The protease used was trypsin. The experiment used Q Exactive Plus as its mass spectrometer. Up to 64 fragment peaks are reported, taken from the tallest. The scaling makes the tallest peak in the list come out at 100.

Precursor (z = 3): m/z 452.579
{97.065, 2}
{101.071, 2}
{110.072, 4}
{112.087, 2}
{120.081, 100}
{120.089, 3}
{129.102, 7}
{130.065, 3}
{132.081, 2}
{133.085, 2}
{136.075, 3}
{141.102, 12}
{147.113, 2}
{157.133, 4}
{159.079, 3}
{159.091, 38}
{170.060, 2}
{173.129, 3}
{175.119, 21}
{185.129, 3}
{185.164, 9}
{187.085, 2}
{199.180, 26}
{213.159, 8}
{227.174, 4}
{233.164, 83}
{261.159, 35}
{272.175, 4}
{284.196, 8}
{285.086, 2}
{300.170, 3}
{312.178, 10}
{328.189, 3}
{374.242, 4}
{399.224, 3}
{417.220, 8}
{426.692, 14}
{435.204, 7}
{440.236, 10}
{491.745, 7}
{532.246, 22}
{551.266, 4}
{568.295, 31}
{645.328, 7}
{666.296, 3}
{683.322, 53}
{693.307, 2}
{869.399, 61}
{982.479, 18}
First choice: LFLLWDQQHR
Probability correct: 0.99
Runners-up: none found
Modified residues: none
Chemical formula: C64H94N18O15
Cleavages seen: 8 of 9
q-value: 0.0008
Measured neutral mass: 1354.715 Da
Specificity: one end was not made by the enzyme
Residues whose order the peaks leave open: L1-F2
Assigned peaks:
{97.065, 2} "?"
{101.071, 2} "imm. Q"
{110.072, 4} "imm. H"
{112.087, 2} "imm. R-NH3"
{120.081, 100} "imm. F"
{120.089, 3} "?"
{129.102, 7} "?"
{130.065, 3} "?"
{132.081, 2} "?"
{133.085, 2} "?"
{136.075, 3} "?"
{141.102, 12} "?"
{147.113, 2} "?"
{157.133, 4} "?"
{159.079, 3} "?"
{159.091, 38} "imm. W"
{170.060, 2} "?"
{173.129, 3} "?"
{175.119, 21} "y1"
{185.129, 3} "?"
{185.164, 9} "?"
{187.085, 2} "?"
{199.180, 26} "int LL-CO"
{213.159, 8} "?"
{227.174, 4} "int LL"
{233.164, 83} "a2"
{261.159, 35} "b2"
{272.175, 4} "int LW-CO"
{284.196, 8} "?"
{285.086, 2} "?"
{300.170, 3} "int LW"
{312.178, 10} "y2"
{328.189, 3} "?"
{374.242, 4} "b3"
{399.224, 3} "?"
{417.220, 8} "?"
{426.692, 14} "y6-NH3^2+"
{435.204, 7} "y6^2+"
{440.236, 10} "y3"
{491.745, 7} "y7^2+"
{532.246, 22} "?"
{551.266, 4} "y4-NH3"
{568.295, 31} "y4"
{645.328, 7} "?"
{666.296, 3} "y5-NH3"
{683.322, 53} "y5"
{693.307, 2} "?"
{869.399, 61} "y6"
{982.479, 18} "y7"